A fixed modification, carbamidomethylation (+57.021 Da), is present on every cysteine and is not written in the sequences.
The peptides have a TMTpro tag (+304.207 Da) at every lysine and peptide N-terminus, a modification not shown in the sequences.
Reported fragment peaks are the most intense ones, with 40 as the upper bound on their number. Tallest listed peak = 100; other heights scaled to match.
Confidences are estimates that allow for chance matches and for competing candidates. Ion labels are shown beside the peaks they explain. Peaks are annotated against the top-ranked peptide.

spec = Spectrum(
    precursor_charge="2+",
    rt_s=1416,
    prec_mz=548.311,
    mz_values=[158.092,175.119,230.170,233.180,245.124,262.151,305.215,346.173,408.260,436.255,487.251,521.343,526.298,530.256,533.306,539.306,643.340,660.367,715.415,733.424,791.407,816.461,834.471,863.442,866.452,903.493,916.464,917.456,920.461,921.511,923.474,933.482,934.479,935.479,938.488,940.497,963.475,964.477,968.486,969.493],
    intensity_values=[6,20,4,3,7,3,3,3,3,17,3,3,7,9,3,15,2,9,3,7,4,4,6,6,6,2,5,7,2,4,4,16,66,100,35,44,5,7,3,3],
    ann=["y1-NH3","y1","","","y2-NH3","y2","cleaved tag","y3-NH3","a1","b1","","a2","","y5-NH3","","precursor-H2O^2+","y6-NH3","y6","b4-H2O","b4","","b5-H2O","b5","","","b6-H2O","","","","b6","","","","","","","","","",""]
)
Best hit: MLPSTSR (prob. 90%)
Elemental formula: C40[13C]7H83N11[15N]2O14S; Matched intensity: 27%; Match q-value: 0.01; Organism: Mus musculus; Order not shown by the fragments: L2-S4

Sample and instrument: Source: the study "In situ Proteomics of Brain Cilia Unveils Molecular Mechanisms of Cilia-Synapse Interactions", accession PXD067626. Organism(s): Mus musculus. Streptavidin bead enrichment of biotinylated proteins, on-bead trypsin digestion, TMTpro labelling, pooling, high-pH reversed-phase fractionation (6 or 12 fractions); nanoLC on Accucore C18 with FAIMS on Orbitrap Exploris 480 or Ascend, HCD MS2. The sample: extract: streptavidin-enriched biotinylated proteins; fraction: fraction 9. The digest was prepared with trypsin. Ions fragmented via HCD.